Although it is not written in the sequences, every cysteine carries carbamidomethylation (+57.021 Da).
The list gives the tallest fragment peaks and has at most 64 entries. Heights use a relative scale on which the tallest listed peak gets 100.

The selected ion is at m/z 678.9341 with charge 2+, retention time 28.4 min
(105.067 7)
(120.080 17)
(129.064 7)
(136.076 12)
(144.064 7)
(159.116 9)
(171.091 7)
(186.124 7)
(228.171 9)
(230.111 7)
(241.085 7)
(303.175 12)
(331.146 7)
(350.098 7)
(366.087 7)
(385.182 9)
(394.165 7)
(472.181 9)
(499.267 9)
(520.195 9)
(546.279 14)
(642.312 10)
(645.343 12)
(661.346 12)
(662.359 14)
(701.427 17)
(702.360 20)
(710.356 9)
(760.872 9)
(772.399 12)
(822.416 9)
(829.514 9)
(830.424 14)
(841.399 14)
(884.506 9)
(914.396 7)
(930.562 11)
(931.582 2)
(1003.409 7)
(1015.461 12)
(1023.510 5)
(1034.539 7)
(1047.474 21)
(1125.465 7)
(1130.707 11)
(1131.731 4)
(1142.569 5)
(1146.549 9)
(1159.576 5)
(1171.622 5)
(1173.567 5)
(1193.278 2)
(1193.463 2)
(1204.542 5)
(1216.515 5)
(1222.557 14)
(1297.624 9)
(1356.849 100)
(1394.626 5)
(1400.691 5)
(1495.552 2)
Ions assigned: [(701.427, "y6"), (829.514, "y7 +K"), (930.562, "y8 +T"), (1130.707, "y10 +SI"), (186.124, "y2-H2O"), (1356.849, "precursor")]
Top candidate: LISITKLDIRGK
Conf.: 90%
Chemical formula: C61H113N17O17
Mass error: +2.7 ppm
Share of listed intensity explained: 25%
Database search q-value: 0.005
Species: Cucumis melo
Order not fixed by the main ion series: S3-I4, L7-K12

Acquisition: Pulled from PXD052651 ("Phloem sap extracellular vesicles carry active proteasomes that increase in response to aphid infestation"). Organism(s): Cucumis melo var. momordica. Recorded for this sample: material: phloem sap extracellular vesicles. Protein digestion was performed with trypsin. Data were collected on TripleTOF 5600.